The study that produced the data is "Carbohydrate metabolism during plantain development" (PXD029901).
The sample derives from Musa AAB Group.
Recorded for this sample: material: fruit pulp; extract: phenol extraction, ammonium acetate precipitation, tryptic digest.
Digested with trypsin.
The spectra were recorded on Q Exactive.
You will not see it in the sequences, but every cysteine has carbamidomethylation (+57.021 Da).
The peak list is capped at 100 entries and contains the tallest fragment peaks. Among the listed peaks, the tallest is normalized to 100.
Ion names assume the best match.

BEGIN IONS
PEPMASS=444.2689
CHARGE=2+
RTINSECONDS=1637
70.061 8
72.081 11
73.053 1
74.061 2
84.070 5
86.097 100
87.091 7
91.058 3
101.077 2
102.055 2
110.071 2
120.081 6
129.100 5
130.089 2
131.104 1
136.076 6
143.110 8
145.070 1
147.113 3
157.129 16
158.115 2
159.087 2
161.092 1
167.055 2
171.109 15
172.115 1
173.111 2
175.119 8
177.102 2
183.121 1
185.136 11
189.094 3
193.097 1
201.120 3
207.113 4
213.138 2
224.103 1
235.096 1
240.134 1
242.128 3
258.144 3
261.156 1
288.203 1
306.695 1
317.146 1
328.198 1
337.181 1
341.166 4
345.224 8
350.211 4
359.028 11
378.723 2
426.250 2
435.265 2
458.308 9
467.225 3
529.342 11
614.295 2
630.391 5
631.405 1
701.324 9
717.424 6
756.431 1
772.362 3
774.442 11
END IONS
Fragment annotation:
175.119 → y_1 +R
288.203 → y_2 +L
345.224 → y_3 +G
458.308 → y_4 +I
529.342 → y_5 +A
630.391 → y_6 +T
717.424 → y_7 +S
774.442 → y_8 +G
258.144 → b_3 +LGS
328.198 → y_3-NH3
306.695 → y_6-H2O(2+)
350.211 → y_7-H2O(2+)
756.431 → y_8-H2O
378.723 → y_8-H2O(2+)
240.134 → b_3-H2O
435.265 → precursor-H2O(2+)
317.146 → int GSTA
74.061 → imm T
86.097 → imm L/I
Interpretation: LGSTAIGLR
P(correct): 0.99
Modifications: none; Formula: C38H70N12O12; Monoisotopic mass: 886.5236 Da; Precursor mass error: -0.4 ppm; Bond coverage: 8 of 8; Observed mass: 886.523 Da; Order not shown by the fragments: none